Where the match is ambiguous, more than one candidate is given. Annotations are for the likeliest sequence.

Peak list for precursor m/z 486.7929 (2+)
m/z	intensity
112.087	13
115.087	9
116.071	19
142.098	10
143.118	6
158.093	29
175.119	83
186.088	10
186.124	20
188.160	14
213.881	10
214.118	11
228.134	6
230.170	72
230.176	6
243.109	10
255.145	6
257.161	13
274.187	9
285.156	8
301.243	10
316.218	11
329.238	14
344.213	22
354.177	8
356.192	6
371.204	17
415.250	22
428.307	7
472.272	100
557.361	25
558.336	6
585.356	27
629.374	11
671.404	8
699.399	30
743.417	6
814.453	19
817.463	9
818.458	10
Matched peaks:
175.119	y(1)
274.187	y(2)
558.336	y(5)
629.374	y(6)
344.213	b(1)
415.250	b(2)
472.272	b(3)
585.356	b(4)
699.399	b(5)
158.093	y(1)-NH3
257.161	y(2)-NH3
371.204	y(3)-NH3
316.218	a(1)
557.361	a(4)
671.404	a(5)
186.124	int NV-CO
214.118	int NV
228.134	int IN
285.156	int GIN
356.192	int AGIN
112.087	immonium R-NH3
230.170	tag ion
Proposed peptide: [+229.1629]-NAGINVR, 0.99
Modified residues: a TMT 6/10/11-plex tag on the N-terminus
Formula: C38[13C]4H74N13[15N]O12
Precursor error: -0.3 ppm
Bonds covered: 6 of 6
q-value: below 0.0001
Source protein: T-complex protein 1 subunit delta (CCT4, Q9VK69)
Protein positions: 483-489
Neutral mass: 971.571 Da
Stretches of unproven order: none

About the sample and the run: Species of origin: Drosophila melanogaster. Sample details: material: whole embryos; time: 3-5 h after egg laying (post-MZT); extract: iPOND streptavidin pull-down of EdU-labelled nascent chromatin; multiplexed conditions: EdU pulse and thymidine chase replicates. Protein cleavage by trypsin. These are HCD spectra.